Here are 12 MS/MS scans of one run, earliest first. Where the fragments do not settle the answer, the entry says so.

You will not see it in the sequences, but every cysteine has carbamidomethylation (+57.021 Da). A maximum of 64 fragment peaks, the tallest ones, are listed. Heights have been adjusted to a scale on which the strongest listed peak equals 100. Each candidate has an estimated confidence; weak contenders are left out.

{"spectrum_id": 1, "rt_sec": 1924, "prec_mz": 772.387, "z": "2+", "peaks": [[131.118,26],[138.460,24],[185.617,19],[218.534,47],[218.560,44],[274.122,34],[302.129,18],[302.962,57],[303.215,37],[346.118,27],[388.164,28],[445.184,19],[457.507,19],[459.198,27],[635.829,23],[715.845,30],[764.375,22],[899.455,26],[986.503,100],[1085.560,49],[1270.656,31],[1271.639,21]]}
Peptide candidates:
1) ICNAVSSSHGLDRK, 0.99
Modifications: only the fixed ones; Organism: Homo sapiens; Observed mass: 1542.759 Da
Assigned peaks: {"y9": 986.503, "y10": 1085.560, "y2": 303.215, "b2": 274.122, "y12": 1270.656, "y13++": 715.845, "b3": 388.164, "b4": 459.198, "int(CNA)": 346.118, "y12++": 635.829, "int(CNAV)": 445.184}

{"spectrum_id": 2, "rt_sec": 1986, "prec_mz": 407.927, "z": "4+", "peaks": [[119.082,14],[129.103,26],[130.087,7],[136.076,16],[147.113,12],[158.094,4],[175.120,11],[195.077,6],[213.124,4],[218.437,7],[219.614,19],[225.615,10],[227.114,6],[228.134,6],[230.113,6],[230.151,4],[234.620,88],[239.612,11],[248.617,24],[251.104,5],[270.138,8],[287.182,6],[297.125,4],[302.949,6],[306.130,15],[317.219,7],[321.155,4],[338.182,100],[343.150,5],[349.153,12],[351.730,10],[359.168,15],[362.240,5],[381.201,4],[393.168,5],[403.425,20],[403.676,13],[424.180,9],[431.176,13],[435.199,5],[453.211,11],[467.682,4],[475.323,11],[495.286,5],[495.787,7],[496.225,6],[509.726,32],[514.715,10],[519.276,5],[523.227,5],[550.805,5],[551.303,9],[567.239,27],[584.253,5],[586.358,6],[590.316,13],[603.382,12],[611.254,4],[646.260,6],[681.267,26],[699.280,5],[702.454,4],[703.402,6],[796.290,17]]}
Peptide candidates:
1) SRDHDYRDMDYR, 0.99
Modifications: none; Organism: Homo sapiens; Observed mass: 1627.679 Da
Assigned peaks: {"y2": 338.182, "y7++": 509.726, "y8++": 567.239, "y5-H2O": 681.267, "b4++": 248.617, "precursor-H2O++++": 403.425, "imm(Y)": 136.076, "b3": 359.168, "b5++": 306.130, "precursor-H2O++++ 13C": 403.676, "b10+++": 431.176, "b8+++": 349.153, "y1": 175.120, "y3": 453.211, "b4-H2O++": 239.612, "b8-NH3++": 514.715, "y9+++": 424.180, "b4": 496.225, "b10++": 646.260, "b2-NH3": 227.114, "b8++": 523.227, "y3-H2O": 435.199, "y5": 699.280, "y4": 584.253, "y2-NH3": 321.155, "b5": 611.254, "b5-H2O++": 297.125, "y1-NH3": 158.094}
Further peaks fit a co-eluting peptide: TQGTKIASDGLK (3+, m/z 406.89): y1 147.113, b2 230.113, y3 317.219, y5 519.276, y6 590.316, y7 703.402

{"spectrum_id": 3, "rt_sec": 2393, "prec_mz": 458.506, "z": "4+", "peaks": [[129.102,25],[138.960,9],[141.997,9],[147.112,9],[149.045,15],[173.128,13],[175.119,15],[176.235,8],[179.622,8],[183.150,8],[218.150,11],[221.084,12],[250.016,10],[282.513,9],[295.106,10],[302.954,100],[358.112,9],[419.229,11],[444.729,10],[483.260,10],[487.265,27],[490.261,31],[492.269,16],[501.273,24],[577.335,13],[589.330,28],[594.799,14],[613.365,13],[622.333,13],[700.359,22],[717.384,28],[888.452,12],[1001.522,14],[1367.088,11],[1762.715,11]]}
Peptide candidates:
1) RKPSSSTSGLIQVASNAK, 0.90
Modifications: none; Organism: Homo sapiens; Observed mass: 1829.995 Da
Assigned peaks: {"y5": 490.261, "y7": 717.384, "y6": 589.330, "y1-H2O": 129.102, "b10++": 501.273, "y7-NH3": 700.359, "b10-H2O++": 492.269, "b10": 1001.522, "b9": 888.452, "y2": 218.150, "y4": 419.229, "b9++": 444.729, "y1": 147.112}

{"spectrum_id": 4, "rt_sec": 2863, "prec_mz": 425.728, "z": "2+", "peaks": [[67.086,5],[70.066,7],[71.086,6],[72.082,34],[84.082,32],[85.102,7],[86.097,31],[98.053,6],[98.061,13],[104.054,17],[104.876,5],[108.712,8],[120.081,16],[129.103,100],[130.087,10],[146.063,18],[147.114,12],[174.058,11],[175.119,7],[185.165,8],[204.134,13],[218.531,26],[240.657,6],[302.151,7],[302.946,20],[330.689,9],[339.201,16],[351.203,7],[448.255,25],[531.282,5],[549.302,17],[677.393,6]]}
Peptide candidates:
1) [Acetyl]-MKTPFGK, 0.99
Modifications: acetylation on the N-terminus; Observed mass: 849.441 Da
Assigned peaks: {"y1-H2O": 129.103, "imm(K-NH3)": 84.082, "y4": 448.255, "a1": 146.063, "y5": 549.302, "imm(M)": 104.054, "imm(F)": 120.081, "y6++": 339.201, "y2": 204.134, "y1": 147.114, "b1": 174.058, "y1-NH3": 130.087, "y6-NH3++": 330.689, "imm(P)": 70.066, "y3": 351.203, "b2": 302.151, "y6": 677.393}

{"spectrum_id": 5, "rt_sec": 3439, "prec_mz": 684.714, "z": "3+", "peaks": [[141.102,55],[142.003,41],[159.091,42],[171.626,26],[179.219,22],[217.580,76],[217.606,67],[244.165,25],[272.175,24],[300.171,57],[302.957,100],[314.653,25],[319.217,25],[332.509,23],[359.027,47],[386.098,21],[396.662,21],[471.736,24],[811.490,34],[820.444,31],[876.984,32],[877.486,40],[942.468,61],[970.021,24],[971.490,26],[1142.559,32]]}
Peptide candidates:
1) IWLKAGLKEAPEGWQTPK, 0.90
Modifications: none; Organism: Homo sapiens; Observed mass: 2051.120 Da
Assigned peaks: {"y8": 942.468, "b2": 300.171, "imm(W)": 159.091, "y16++ 13C": 877.486, "y16++": 876.984, "y10": 1142.559, "y15++": 820.444, "y2": 244.165, "a2": 272.175, "y8++": 471.736, "y17++": 970.021}

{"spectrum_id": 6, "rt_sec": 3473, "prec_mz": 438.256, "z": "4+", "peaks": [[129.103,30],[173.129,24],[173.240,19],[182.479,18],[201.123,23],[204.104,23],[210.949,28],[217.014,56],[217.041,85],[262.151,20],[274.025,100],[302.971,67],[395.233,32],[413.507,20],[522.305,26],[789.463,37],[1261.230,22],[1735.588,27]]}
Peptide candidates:
1) VTPHGLEKVPGIFISR, 0.90
Modifications: none; Observed mass: 1748.995 Da
Assigned peaks: {"y7": 789.463, "y7++": 395.233, "y4": 522.305, "a2": 173.129, "b2": 201.123, "y2": 262.151}

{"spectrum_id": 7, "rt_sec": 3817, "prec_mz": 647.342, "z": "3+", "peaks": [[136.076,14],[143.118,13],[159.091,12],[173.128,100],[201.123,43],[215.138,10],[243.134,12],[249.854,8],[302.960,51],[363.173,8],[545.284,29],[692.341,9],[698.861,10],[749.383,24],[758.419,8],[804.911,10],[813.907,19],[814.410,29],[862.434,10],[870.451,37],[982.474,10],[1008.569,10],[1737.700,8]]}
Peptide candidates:
1) SIIETMEQHLKQFHAK, 0.90
Modifications: none; Organism: Homo sapiens; Observed mass: 1939.004 Da
Assigned peaks: {"a2": 173.128, "b2": 201.123, "y14++": 870.451, "y13++ 13C": 814.410, "y12++": 749.383, "y13++": 813.907, "int(IE)": 243.134, "y11++": 698.861, "y13-H2O++": 804.911, "int(IE-CO)": 215.138, "y8": 1008.569, "y6": 758.419}

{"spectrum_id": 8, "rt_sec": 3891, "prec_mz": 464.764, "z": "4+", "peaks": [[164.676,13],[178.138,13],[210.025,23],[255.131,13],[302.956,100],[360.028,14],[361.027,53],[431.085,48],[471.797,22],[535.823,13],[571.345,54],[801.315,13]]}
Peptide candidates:
1) QTSLDAVAQAVVDRVKR, 0.60
Observed mass: 1855.027 Da
Assigned peaks: {"y10++": 571.345, "y8++": 471.797, "y9++": 535.823}

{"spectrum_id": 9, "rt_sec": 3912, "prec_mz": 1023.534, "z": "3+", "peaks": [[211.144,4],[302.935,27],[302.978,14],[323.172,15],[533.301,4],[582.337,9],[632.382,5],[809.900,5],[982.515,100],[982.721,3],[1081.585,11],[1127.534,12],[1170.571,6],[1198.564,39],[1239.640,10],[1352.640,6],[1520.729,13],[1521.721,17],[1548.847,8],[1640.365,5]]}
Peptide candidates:
1) EEAARLAQEEAPGPAPLVSAVPMATPAPAAR, 0.90
Modifications: none; Organism: Homo sapiens; Observed mass: 3067.580 Da
Assigned peaks: {"y10": 982.515, "b11": 1198.564, "b15 13C": 1521.721, "int(APGP)": 323.172, "b15": 1520.729, "b10": 1127.534, "y11": 1081.585, "y13": 1239.640, "y6": 582.337, "y16": 1548.847, "b13": 1352.640, "a11": 1170.571, "int(PL)": 211.144}

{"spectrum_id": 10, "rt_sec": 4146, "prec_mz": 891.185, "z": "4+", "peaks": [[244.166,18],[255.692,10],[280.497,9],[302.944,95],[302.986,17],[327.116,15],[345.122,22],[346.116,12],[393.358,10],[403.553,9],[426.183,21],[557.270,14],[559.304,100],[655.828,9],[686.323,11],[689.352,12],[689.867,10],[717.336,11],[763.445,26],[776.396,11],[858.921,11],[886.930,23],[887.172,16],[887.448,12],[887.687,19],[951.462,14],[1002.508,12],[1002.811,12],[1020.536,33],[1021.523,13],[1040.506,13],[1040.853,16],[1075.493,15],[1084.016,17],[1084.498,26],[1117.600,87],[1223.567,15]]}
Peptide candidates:
1) CPSVIEFGKYEIHTWYSSPYPQEYSRLPK, 0.90
Modifications: only the fixed ones; Organism: Homo sapiens; Observed mass: 3560.711 Da
Assigned peaks: {"y9++": 559.304, "y9": 1117.600, "y8": 1020.536, "b18-NH3++": 1084.498, "y6": 763.445, "precursor-NH3++++": 886.930, "b3": 345.122, "b4-H2O": 426.183, "y2": 244.166, "b18-H2O++": 1084.016, "b3-H2O": 327.116, "b5": 557.270, "y11++": 689.352, "y13++": 776.396, "b6": 686.323}

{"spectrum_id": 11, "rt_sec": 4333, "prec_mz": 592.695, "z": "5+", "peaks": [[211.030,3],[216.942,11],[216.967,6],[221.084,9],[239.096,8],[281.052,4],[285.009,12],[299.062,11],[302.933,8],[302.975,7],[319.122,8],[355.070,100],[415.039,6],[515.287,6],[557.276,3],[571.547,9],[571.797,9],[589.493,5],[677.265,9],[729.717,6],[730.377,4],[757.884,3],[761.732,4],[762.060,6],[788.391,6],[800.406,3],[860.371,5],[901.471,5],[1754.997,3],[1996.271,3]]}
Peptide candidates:
1) CWSKDPSQRPSMEEIVKIMTHLMR, 0.60
Observed mass: 2958.439 Da
Assigned peaks: {"b5": 677.265, "a2": 319.122, "y8++": 515.287, "y19+++ 13C": 762.060, "y6": 788.391, "y7": 901.471, "y19+++": 761.732}

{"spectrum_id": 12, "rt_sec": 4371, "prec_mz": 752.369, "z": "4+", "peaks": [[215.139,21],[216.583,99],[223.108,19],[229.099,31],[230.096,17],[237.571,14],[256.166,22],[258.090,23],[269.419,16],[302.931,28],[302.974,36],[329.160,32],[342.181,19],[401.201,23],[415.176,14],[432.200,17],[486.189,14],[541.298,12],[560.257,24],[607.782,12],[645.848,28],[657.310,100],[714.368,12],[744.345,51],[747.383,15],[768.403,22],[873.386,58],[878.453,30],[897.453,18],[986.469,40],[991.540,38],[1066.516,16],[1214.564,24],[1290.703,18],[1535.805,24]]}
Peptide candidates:
1) ALAEGVSASLHTLLGDPCPMLESPGAPCR, 0.90
Modifications: only the fixed ones; Organism: Homo sapiens; Observed mass: 3005.447 Da
Assigned peaks: {"y6": 657.310, "y8": 873.386, "y7": 744.345, "y9": 986.469, "y6++": 329.160, "int(PM)": 229.099, "y5": 560.257, "y11": 1214.564, "b16": 1535.805, "int(PC)": 258.090, "b16++": 768.403, "b3": 256.166, "int(TL)": 215.139, "int(PML)": 342.181, "int(PC-CO)": 230.096, "y3": 432.200, "y3-NH3": 415.176, "y11++": 607.782, "b6": 541.298}

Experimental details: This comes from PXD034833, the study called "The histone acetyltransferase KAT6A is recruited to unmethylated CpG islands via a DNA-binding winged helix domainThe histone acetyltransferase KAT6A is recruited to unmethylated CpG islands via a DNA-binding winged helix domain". The analysed material came from Homo sapiens. Affinity purification–mass spectrometry to identify interaction partners of the histone acetyltransferase KAT6A. FLAG-HA-tagged wild-type KAT6A, a winged helix WH1 KQ-AA DNA-binding mutant and a FLAG-HA-GFP control were stably expressed in HEK293 cells and immunoprecipitated, in biological triplicates. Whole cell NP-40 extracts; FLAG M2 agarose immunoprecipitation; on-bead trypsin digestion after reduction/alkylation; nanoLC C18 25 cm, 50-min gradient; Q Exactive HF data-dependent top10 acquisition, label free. Conditions of this sample: strain: HEK293; material: cells; extract: FLAG immunoprecipitation. Cleavage enzyme: trypsin. Run on Q Exactive HF, fragmented with HCD.